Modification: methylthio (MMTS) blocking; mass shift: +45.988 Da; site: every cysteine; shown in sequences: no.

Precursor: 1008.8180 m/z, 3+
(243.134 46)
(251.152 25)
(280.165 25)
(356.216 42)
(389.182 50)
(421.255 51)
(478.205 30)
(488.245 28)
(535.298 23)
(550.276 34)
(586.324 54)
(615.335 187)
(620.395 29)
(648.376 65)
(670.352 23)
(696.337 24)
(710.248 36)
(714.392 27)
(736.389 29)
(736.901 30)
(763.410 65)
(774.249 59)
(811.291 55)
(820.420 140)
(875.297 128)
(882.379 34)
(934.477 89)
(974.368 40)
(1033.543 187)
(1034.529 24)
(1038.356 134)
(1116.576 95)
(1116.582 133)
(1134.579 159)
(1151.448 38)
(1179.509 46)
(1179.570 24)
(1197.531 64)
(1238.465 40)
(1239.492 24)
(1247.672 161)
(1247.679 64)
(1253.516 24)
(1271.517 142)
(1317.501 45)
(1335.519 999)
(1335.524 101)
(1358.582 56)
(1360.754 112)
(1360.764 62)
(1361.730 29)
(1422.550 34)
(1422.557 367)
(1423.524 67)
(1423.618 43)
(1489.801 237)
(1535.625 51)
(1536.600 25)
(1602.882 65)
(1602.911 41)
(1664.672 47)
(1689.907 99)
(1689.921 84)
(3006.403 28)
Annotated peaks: 478.205 [y4], 774.249 [y6], 875.297 [y7], 1038.356 [y8], 1151.448 [y9], 1238.465 [y10], 1335.524 [y11], 1422.557 [y12], 1535.625 [y13], 1664.672 [y14], 251.152 [b2], 421.255 [b4], 535.298 [b6], 648.376 [b7], 763.410 [b8], 820.420 [b9], 934.477 [b10], 1033.543 [b11], 1134.579 [b12], 1247.672 [b13], 1360.754 [b14], 1489.801 [b15], 1602.882 [b16], 1689.921 [b17], 710.248 [y6-CH4SO], 811.291 [y7-CH4SO], 974.368 [y8-CH4SO], 1271.517 [y11-CH4SO], 1317.501 [y11-H2O], 1116.582 [b12-H2O], 615.335 [b13-H2O++], 736.389 [b15-H2O++], 736.901 [b15-NH3++], 620.395 [a7], 243.134 [internal-LE], 356.216 [internal-LLE]
Proposed peptide: HIAVGGIDGNVTLLELSPSLYTCM[+15.9949]SDEK
Match probability: 0.99
Modifications: oxidation on M24; Molecular formula: C129H210N32O45S3; Matched intensity: 60%; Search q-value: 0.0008; From protein: Dynein, putative (Tb11.01.5910, Q382A7); Species: Trypanosoma brucei; Measured neutral mass: 3023.432 Da

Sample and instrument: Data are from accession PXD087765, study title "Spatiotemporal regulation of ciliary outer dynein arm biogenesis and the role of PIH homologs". The material is from Trypanosoma brucei. Sample details: genotype: PIH1D1 RNAi knockdown. Digest: trypsin. Measurements were performed with TripleTOF 5600 as the instrument.